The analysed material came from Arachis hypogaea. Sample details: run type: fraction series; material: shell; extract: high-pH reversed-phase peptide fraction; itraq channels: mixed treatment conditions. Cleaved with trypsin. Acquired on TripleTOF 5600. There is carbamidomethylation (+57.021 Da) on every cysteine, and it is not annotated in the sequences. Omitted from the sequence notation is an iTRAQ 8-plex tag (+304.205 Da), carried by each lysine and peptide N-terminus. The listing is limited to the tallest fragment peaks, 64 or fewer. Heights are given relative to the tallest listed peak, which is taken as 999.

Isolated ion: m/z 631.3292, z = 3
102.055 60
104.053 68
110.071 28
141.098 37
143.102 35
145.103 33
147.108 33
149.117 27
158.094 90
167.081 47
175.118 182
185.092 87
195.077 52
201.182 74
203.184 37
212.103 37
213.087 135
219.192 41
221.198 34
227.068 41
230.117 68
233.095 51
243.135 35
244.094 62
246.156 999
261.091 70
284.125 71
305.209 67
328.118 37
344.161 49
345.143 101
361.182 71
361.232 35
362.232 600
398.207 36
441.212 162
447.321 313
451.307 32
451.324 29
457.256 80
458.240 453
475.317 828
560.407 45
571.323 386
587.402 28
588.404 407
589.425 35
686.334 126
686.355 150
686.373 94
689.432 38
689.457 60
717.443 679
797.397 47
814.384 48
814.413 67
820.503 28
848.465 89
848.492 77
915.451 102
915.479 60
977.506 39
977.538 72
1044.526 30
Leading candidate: GIIEMETQDIPDAR
Estimated probability: 99%
PTMs: only the fixed ones
Formula: C73[13C]7H134N21[15N]O28S
Error: -0.3 ppm
Matched intensity: 80%
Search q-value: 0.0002
Measured neutral mass: 1890.966 Da
Labelled peaks: y1 = 175.12; y2 = 246.16; y3 = 361.18; y4 = 458.24; y5 = 571.32; y6 = 686.36; y7 = 814.41; y8 = 915.45; b1 = 362.23; b2 = 475.32; b3 = 588.40; b4 = 717.44; b5 = 848.49; b6 = 977.54; y1-17 = 158.09; y3-17 = 344.16; y4-17 = 441.21; a2 = 447.32; a3 = 560.41; PD-28 internal = 185.09; PD internal = 213.09; EM-28 internal = 233.10; IE internal = 243.14; QD internal = 244.09; EM internal = 261.09; PDA internal = 284.13; TQD internal = 345.14; immonium E = 102.06; immonium M = 104.05